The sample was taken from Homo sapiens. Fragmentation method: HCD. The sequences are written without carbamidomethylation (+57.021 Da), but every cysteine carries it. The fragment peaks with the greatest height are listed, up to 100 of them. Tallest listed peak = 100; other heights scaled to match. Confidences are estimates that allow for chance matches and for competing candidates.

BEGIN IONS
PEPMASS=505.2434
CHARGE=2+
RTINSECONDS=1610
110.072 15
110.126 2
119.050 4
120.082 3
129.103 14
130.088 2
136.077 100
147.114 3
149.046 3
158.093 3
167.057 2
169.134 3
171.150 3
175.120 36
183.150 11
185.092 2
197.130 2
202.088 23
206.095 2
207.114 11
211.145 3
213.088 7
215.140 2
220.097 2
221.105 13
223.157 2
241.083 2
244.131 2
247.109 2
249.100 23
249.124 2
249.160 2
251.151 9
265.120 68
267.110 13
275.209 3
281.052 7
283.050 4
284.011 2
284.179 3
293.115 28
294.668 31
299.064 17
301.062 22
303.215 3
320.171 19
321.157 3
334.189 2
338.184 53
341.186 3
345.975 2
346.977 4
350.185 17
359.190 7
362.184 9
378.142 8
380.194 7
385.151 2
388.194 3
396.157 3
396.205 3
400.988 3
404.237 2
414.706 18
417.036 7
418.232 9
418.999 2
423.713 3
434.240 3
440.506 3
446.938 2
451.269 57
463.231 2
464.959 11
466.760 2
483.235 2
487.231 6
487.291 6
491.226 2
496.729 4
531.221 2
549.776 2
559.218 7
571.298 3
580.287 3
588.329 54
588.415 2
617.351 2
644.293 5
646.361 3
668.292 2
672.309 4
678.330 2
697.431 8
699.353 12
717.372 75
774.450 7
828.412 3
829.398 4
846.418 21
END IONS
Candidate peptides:
#1 YEEHIYR (near certain)
Chemical formula: C46H64N12O14
Calculated monoisotopic mass: 1008.4665 Da
Error: +5.7 ppm
Explained intensity: 69%
Cleavages seen: 6 of 6
From protein: Paired amphipathic helix protein Sin3a (SIN3A, Q96ST3)
Location: 605-611
Organism: Homo sapiens
Order not shown by the fragments: none
Fragment ions: 175.120 is y1; 338.184 is y2; 451.269 is y3; 588.329 is y4; 294.668 is y4++; 717.372 is y5; 359.190 is y5++; 846.418 is y6; 423.713 is y6++; 293.115 is b2; 559.218 is b4; 672.309 is b5; 158.093 is y1-NH3; 320.171 is y2-H2O; 321.157 is y2-NH3; 434.240 is y3-NH3; 571.298 is y4-NH3; 350.185 is y5-H2O++; 828.412 is y6-H2O; 414.706 is y6-H2O++; 265.120 is a2; 531.221 is a4; 496.729 is p-NH3++; 223.157 is internal HI-CO; 249.100 is internal EH-H2O; 251.151 is internal HI; 267.110 is internal EH; 362.184 is internal EHI-H2O; 378.142 is internal EEH-H2O; 380.194 is internal EHI; 396.157 is internal EEH; 110.072 is Imm-H; 136.077 is Imm-Y